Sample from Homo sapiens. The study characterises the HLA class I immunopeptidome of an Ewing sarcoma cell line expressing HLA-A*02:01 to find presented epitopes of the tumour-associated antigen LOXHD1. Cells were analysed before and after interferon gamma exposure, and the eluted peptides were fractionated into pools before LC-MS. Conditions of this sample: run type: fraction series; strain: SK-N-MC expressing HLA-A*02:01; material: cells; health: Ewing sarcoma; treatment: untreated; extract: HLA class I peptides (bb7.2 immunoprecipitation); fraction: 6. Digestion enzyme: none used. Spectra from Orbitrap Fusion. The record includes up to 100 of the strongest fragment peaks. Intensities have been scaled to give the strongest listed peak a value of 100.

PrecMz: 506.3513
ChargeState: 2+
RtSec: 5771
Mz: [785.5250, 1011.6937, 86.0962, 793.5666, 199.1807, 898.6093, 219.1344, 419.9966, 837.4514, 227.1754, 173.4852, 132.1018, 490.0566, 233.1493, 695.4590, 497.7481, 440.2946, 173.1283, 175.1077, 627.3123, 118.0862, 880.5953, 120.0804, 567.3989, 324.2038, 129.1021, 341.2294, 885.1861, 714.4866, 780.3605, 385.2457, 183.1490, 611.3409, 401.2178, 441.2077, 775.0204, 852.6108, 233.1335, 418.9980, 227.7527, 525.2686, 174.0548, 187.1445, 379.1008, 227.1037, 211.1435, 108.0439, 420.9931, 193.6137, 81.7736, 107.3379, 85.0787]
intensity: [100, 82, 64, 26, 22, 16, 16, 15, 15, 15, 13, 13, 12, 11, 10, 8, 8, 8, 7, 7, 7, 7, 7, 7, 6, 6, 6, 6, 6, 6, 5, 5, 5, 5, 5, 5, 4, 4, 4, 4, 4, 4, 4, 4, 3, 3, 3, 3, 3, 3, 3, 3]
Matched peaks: 132.1018 y_1 | 219.1344 y_2 | 785.5250 y_7 | 898.6093 y_8 | 227.1754 b_2 | 567.3989 b_5 | 793.5666 b_7 | 880.5953 b_8 | 199.1807 a_2 | 1011.6937 p | 341.2294 int. LRA | 86.0962 imm L/I
Peptide call: ILRAILLSL (65%) or ILAIRSILL (15%) or ILARILLSL (5%)
Neutral mass: 1010.688 Da